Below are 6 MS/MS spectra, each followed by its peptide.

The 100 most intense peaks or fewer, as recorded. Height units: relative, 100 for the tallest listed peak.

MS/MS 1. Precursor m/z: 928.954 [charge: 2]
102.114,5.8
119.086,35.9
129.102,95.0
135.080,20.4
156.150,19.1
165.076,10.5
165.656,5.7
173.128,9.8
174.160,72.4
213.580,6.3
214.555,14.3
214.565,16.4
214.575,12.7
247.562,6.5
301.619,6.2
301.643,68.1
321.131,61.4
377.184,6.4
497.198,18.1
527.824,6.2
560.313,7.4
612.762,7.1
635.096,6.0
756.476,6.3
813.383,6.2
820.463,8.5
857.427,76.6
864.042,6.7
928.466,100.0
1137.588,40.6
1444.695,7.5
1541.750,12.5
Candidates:
1) TVDPSGYTTDFIASVQR: 90%
Monoisotopic mass: 1855.8952 Da | Order not shown by the fragments: T1-D3, S5-Y7, T8-D10, F11-I12, A13-R17
Peak assignments: 173.128 = a_2 | 560.313 = y_5 | 820.463 = y_7 | 1137.588 = y_10 | 1444.695 = y_13 | 1541.750 = y_14

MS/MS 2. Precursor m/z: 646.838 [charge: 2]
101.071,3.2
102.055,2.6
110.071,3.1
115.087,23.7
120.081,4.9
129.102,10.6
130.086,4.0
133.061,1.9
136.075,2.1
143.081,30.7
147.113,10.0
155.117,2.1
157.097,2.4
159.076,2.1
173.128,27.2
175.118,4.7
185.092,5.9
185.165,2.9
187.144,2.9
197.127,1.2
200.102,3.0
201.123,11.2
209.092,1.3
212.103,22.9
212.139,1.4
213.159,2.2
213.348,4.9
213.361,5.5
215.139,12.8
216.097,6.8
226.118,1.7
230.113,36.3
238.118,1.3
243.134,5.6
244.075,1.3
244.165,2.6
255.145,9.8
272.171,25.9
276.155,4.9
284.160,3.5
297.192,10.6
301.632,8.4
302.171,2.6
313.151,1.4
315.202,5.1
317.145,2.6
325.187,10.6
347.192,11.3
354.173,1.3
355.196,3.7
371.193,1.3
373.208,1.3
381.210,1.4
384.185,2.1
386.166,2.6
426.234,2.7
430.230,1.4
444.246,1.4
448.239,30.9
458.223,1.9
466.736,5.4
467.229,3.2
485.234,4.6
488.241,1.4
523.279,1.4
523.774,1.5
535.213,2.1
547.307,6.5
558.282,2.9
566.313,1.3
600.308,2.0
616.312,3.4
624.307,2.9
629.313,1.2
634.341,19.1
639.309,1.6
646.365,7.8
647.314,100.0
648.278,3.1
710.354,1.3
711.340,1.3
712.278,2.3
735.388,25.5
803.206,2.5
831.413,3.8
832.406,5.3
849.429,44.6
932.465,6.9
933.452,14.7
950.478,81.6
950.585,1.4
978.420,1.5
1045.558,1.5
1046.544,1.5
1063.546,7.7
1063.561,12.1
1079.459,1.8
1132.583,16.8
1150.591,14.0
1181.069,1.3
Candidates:
1) AASLTNTSVTAEK: 99%
Monoisotopic mass: 1291.6620 Da | Order not shown by the fragments: none
Peak assignments: 102.055 = imm(E) | 115.087 = a_2 | 129.102 = y_1-H2O | 130.086 = y_1-NH3 | 143.081 = b_2 | 147.113 = y_1 | 159.076 = AS internal | 173.128 = SL-CO internal | 187.144 = LT-CO internal | 197.127 = LT-H2O internal | 201.123 = SL internal | 212.103 = b_3-H2O | 215.139 = LT internal | 216.097 = TN internal | 230.113 = b_3 | 276.155 = y_2 | 284.160 = SLT-H2O internal | 302.171 = SLT internal | 317.145 = TNT internal | 325.187 = b_4-H2O | 347.192 = y_3 | 373.208 = ASLT internal | 426.234 = b_5-H2O | 430.230 = y_4-H2O | 444.246 = b_5 | 448.239 = y_4 | 466.736 = y_9-H2O++ | 467.229 = y_9-NH3++ | 523.279 = y_10-H2O++ | 523.774 = y_10-NH3++ | 547.307 = y_5 | 558.282 = b_6 | 634.341 = y_6 | 735.388 = y_7 | 831.413 = y_8-H2O | 832.406 = y_8-NH3 | 849.429 = y_8 | 932.465 = y_9-H2O | 933.452 = y_9-NH3 | 950.478 = y_9 | 1045.558 = y_10-H2O | 1046.544 = y_10-NH3 | 1063.561 = y_10 | 1132.583 = y_11-H2O | 1150.591 = y_11

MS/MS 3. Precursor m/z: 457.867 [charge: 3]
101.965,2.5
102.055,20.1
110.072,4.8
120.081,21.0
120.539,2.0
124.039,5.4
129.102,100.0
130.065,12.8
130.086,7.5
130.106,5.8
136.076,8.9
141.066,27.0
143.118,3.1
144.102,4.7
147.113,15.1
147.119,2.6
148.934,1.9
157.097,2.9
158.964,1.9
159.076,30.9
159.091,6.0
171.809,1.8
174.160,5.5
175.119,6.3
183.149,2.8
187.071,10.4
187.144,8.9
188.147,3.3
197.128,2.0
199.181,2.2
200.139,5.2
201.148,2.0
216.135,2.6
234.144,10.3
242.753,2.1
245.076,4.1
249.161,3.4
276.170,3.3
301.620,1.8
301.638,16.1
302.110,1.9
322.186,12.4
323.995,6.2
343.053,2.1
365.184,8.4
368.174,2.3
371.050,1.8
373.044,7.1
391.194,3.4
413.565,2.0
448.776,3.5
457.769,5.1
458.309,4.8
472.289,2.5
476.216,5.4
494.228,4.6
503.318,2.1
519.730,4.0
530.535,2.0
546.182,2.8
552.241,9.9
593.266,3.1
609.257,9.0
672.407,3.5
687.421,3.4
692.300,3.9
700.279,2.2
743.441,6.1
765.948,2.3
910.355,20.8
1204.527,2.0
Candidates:
1) GEFKDWDEMSK: 99%
Monoisotopic mass: 1370.5813 Da | Order not shown by the fragments: G1-E2, D5-W6
Peak assignments: 102.055 = imm(E) | 120.081 = imm(F) | 129.102 = y_1-H2O | 130.086 = y_1-NH3 | 130.106 = y_1-H2O M+1 | 147.113 = y_1 | 159.076 = a_2 | 159.091 = imm(W) | 187.071 = b_2 | 216.135 = y_2-H2O | 234.144 = y_2 | 365.184 = y_3 | 391.194 = FKD internal | 476.216 = y_4-H2O | 494.228 = y_4 | 519.730 = y_8++ | 546.182 = DWDE internal | 593.266 = y_9++ | 609.257 = y_5 | 910.355 = y_7

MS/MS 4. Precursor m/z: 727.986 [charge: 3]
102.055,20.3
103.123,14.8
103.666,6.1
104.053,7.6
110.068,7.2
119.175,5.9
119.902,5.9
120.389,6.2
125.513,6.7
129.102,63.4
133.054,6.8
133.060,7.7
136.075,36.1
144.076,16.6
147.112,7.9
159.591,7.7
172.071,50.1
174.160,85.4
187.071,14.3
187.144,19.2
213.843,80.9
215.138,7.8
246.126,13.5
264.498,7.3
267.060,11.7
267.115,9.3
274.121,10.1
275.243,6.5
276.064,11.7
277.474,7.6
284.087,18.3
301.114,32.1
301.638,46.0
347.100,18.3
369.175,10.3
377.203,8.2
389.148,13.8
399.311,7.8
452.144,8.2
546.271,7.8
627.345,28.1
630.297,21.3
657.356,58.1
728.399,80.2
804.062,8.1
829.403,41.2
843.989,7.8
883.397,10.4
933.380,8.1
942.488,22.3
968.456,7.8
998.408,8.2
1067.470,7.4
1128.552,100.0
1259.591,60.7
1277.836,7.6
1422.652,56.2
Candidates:
1) NGEADC(+57.02)LYMGEISDHLTEK: 99%
Monoisotopic mass: 2180.9354 Da | Order not shown by the fragments: N1-G2, A4-L7, G10-E11, S13-D14, H15-L16, T17-E18
Peak assignments: 102.055 = imm(E) | 104.053 = imm(M) | 129.102 = y_1-H2O | 136.075 = imm(Y) | 144.076 = a_2 | 147.112 = y_1 | 172.071 = b_2 | 187.071 = GE internal | 187.144 = LT-CO internal | 215.138 = LT internal | 246.126 = C(+57.02)L-CO internal | 274.121 = C(+57.02)L internal | 276.064 = DC(+57.02) internal | 284.087 = b_3-NH3 | 301.114 = b_3 | 347.100 = ADC(+57.02) internal | 377.203 = y_3 | 389.148 = DC(+57.02)L internal | 627.345 = y_5 | 630.297 = y_11++ | 829.403 = y_7 | 942.488 = y_8 | 1128.552 = y_10 | 1259.591 = y_11 | 1422.652 = y_12

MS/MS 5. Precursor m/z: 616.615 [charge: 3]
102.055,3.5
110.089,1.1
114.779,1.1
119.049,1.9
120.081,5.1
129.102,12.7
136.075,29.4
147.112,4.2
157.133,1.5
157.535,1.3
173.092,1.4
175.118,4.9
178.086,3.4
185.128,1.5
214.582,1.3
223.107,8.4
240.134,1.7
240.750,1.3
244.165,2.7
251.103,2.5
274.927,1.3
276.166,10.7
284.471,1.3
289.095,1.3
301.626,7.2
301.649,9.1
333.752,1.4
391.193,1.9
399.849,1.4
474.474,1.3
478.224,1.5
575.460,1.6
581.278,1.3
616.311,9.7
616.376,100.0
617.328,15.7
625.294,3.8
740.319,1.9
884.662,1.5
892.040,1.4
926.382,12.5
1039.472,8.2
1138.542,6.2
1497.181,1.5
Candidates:
1) YSSDEKVLGEDFSDTR: 99%
Monoisotopic mass: 1846.8221 Da | Order not shown by the fragments: Y1-S2, S3-K6, G9-E10
Peak assignments: 102.055 = imm(E) | 120.081 = imm(F) | 136.075 = imm(Y) | 175.118 = y_1 | 223.107 = a_2 | 251.103 = b_2 | 276.166 = y_2 | 391.193 = y_3 | 478.224 = y_4 | 625.294 = y_5 | 740.319 = y_6 | 926.382 = y_8 | 1039.472 = y_9 | 1138.542 = y_10

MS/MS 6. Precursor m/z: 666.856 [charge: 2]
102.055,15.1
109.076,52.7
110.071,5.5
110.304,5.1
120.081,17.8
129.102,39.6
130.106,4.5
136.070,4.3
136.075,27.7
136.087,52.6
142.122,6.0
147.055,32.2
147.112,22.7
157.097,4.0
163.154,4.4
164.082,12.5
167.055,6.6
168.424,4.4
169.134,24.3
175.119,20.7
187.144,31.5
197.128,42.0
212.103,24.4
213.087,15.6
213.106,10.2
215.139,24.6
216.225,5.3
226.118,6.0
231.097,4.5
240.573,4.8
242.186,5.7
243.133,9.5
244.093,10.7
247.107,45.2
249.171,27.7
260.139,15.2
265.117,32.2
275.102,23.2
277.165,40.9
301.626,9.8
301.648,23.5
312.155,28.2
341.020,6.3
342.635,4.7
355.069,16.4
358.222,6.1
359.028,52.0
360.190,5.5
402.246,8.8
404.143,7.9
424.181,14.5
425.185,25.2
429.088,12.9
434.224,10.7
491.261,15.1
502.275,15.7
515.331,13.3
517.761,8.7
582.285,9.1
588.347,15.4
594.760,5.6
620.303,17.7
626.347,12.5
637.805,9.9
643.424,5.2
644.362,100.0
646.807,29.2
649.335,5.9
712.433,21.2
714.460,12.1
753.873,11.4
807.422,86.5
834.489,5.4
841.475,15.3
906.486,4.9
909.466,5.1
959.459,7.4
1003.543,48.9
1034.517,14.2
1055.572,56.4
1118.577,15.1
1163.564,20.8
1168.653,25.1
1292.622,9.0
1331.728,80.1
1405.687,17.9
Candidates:
1) ITDPVYPIGTEK: 99%
Monoisotopic mass: 1331.6973 Da | Order not shown by the fragments: I1-T2, P7-I8, G9-E11
Peak assignments: 102.055 = imm(E) | 129.102 = y_1-H2O | 130.106 = y_1-H2O M+1 | 136.075 = imm(Y) | 147.112 = y_1 | 187.144 = a_2 | 197.128 = b_2-H2O | 215.139 = b_2 | 312.155 = b_3-H2O | 360.190 = PVY internal | 434.224 = y_4 | 502.275 = y_9++ | 626.347 = y_6-H2O | 644.362 = y_6 | 807.422 = y_7 | 906.486 = y_8 | 1003.543 = y_9 | 1118.577 = y_10

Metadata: Enzyme: trypsin. Run on Q Exactive HF-X. Processing: isotope clusters collapsed and converted to charge 1; other peaks left as measured.